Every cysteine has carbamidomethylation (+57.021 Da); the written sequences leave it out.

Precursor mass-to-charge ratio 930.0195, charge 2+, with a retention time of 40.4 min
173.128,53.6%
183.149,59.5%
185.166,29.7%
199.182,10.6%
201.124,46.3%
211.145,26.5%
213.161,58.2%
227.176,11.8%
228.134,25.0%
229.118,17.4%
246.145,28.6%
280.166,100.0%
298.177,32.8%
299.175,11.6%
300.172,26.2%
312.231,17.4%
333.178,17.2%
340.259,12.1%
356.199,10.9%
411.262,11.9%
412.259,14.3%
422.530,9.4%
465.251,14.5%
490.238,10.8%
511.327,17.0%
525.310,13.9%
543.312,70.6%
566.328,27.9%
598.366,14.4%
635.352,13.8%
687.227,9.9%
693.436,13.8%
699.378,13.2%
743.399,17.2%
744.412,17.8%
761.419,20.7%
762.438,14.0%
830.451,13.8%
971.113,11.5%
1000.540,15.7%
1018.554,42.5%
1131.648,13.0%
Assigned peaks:
  173.128 internal SI-CO
  183.149 internal PI-CO
  185.166 a2
  201.124 internal SI
  211.145 internal PI
  213.161 b2
  228.134 y2-H2O
  229.118 y2-NH3
  246.145 y2
  280.166 internal PIS-H2O
  298.177 internal PIS
  312.231 b3
  333.178 y3
  411.262 internal PISL
  412.259 internal LVQA
  511.327 b5
  525.310 y5-H2O
  543.312 y5
  598.366 b6
  743.399 b7-H2O
  761.419 b7
  830.451 b8-H2O
  1000.540 b10-H2O
  1018.554 b10
  1131.648 b11
Possible identities:
#1 VLVQASYSIGIANPISLN - 99%
Calculated monoisotopic mass: 1858.0200 Da
Bonds covered: 10 of 17
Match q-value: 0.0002
Precursor neutral mass: 1858.024 Da
Cleavage: one end was not made by the enzyme

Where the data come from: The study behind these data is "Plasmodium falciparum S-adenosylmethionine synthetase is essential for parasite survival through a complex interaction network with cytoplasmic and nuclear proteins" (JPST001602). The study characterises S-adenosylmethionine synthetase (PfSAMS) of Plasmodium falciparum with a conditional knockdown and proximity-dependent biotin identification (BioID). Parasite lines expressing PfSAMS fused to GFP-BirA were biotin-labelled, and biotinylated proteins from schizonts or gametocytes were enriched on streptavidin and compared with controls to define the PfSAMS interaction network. Sample details: organism: Plasmodium falciparum; strain: NF54; extract: streptavidin pull-down of biotinylated proteins; method: nanoLC-MS/MS Orbitrap Exploris 480 DDA positive mode. The digest was prepared with trypsin. Fragmentation used: HCD.